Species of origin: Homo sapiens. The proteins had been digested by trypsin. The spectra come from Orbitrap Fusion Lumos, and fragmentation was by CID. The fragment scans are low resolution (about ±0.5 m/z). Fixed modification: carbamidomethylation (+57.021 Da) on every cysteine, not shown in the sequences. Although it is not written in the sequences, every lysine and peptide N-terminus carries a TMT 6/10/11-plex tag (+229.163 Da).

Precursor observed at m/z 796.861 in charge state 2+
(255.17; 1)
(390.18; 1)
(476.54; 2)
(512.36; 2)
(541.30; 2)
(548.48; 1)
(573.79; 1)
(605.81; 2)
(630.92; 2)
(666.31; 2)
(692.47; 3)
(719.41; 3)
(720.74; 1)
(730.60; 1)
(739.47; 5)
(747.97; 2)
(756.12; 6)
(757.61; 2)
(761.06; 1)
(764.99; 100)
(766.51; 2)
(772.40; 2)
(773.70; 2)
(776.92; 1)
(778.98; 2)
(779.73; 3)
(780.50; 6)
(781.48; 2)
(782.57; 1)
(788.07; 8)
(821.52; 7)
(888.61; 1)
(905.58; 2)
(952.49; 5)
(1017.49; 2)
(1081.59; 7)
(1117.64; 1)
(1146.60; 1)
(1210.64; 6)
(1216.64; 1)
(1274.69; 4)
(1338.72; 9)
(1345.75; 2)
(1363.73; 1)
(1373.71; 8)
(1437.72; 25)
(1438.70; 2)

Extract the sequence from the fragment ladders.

Neutral precursor mass: 1591.707 Da, from m/z 796.861 at charge 2+.

Reading from the N-terminal end, the b series starts at a proton (1.007):
b2 476.54: +475.53 = a gap that fits D + M, or F + V, or M(+15.99) + V, after taking off the terminal +229.16 (order open)
b4 692.47: +215.93 = a gap that fits D + T, or E + S (order open)
b5 821.52: +129.05 = E
b6 952.49: +130.97 = M
b7 1081.59: +129.10 = E
b8 1210.64: +129.05 = E
b9 1338.72: +128.08 = Q
b10 1437.72: +99.00 = V
Gap from the last b ion to MH+ - H2O: 136.98 = H

Sequence with mass gaps: [475.53 Da][215.93 Da]EMEEQVH.

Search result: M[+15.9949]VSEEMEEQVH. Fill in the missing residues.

The gap of 475.53 is [+229.1629]-M[+15.9949]V, calculated 475.267.
The gap of 215.93 is SE, calculated 216.075.
Whole peptide: calculated 1591.706 Da, measured 1591.707.

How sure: 99%
Explained peaks: 512.36 -> y4+ | 772.40 -> y6+ | 476.54 -> b2+ | 692.47 -> b4+ | 821.52 -> b5+ | 952.49 -> b6+ | 1081.59 -> b7+ | 1210.64 -> b8+ | 1338.72 -> b9+ | 1437.72 -> b10+ | 788.07 -> parent-H2O++ | 1438.70 -> b10+ iso1